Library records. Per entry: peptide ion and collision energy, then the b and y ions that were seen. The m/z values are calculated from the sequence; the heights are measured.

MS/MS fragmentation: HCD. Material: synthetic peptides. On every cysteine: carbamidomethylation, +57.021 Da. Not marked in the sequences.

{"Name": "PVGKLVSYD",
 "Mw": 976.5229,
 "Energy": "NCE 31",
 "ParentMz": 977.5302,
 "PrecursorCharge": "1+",
 "peaks": [[495.329, 1.00, "b5"], [594.397, 1.00, "b6"], [382.245, 0.80, "b4"], [844.493, 0.37, "b8"], [681.429, 0.30, "b7"], [197.128, 0.26, "b2"], [254.150, 0.21, "b3"], [781.409, 0.13, "y7"]]}

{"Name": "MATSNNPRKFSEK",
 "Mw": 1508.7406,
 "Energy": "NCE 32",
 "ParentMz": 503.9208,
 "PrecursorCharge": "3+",
 "peaks": [[689.857, 1.00, "y12++"], [654.339, 0.84, "y11++"], [603.815, 0.19, "y10++"], [503.277, 0.14, "y8++"], [147.113, 0.13, "y1"], [203.085, 0.12, "b2"], [1005.548, 0.09, "y8"], [560.299, 0.07, "y9++"], [363.187, 0.05, "y3"], [276.155, 0.04, "y2"], [510.256, 0.03, "y4"], [1206.623, 0.02, "y10"]]}

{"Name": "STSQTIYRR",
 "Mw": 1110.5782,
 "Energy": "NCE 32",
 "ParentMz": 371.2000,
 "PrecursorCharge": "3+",
 "peaks": [[462.257, 1.00, "y7++"], [175.119, 0.65, "y1"], [512.780, 0.27, "y8++"], [354.711, 0.19, "y5++"], [418.741, 0.19, "y6++"], [189.087, 0.15, "b2"], [708.415, 0.09, "y5"], [494.283, 0.08, "y3"], [607.367, 0.06, "y4"], [304.187, 0.05, "y4++"], [331.220, 0.03, "y2"]]}

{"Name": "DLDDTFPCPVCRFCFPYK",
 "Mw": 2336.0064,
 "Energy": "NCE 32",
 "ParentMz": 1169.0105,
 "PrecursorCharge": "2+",
 "peaks": [[1630.733, 1.00, "y12"], [815.870, 0.73, "y12++"], [407.229, 0.56, "y3"], [1373.649, 0.46, "y10"], [560.220, 0.31, "b5"], [889.404, 0.23, "y13++"], [1930.792, 0.21, "b15"], [939.928, 0.19, "y14++"], [554.297, 0.17, "y4"], [147.113, 0.14, "y1"], [997.442, 0.14, "y15++"], [1160.493, 0.14, "b10"], [229.118, 0.13, "b2"], [310.176, 0.13, "y2"], [344.145, 0.13, "b3"], [1177.528, 0.13, "y8"], [459.172, 0.12, "b4"], [1777.801, 0.12, "y13"], [707.288, 0.11, "b6"], [1533.680, 0.11, "y11"], [1111.497, 0.10, "y17++"], [1783.724, 0.09, "b14"], [687.328, 0.08, "y10++"], [714.328, 0.06, "y5"], [767.344, 0.06, "y11++"], [1017.497, 0.06, "y7"], [1276.597, 0.04, "y9"]]}